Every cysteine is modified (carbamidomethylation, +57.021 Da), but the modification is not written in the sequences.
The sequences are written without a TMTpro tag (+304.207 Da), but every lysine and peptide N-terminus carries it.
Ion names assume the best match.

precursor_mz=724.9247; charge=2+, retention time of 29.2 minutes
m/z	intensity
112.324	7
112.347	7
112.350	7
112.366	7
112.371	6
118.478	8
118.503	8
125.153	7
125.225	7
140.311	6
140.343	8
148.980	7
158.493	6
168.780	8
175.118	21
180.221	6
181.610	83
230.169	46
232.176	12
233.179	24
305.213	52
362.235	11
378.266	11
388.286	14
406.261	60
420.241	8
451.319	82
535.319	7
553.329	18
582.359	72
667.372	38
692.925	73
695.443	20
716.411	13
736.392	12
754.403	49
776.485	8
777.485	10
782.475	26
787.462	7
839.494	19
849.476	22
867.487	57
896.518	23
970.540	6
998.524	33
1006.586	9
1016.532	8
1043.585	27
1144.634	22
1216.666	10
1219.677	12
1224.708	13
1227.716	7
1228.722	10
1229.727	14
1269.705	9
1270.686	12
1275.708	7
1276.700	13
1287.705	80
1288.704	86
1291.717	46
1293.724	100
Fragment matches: 451.319 = y(1); 582.359 = y(2); 695.443 = y(3); 782.475 = y(4); 896.518 = y(5); 1043.585 = y(6); 406.261 = b(1); 553.329 = b(2); 667.372 = b(3); 754.403 = b(4); 867.487 = b(5); 998.524 = b(6); 535.319 = b(2)-H2O; 736.392 = b(4)-H2O; 849.476 = b(5)-H2O; 378.266 = a(1); 839.494 = a(5); 716.411 = parent-NH3^2; 305.213 = intact tag
What it could be:
* TFNSIMK 99%
Elemental formula: C53[13C]14H111N11[15N]4O17S
Mass error: -0.4 ppm
Precursor neutral mass: 1447.835 Da
Cleavage: one end was not made by the enzyme

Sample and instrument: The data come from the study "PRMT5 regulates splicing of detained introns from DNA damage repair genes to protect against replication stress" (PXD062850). The sample analysed here came from Homo sapiens. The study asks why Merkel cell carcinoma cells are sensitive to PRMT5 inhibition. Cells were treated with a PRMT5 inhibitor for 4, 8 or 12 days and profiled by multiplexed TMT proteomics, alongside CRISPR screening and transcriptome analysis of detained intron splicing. The peptides come from proteins digested with trypsin. Instrument used: Orbitrap Eclipse. Fragmentation used: HCD.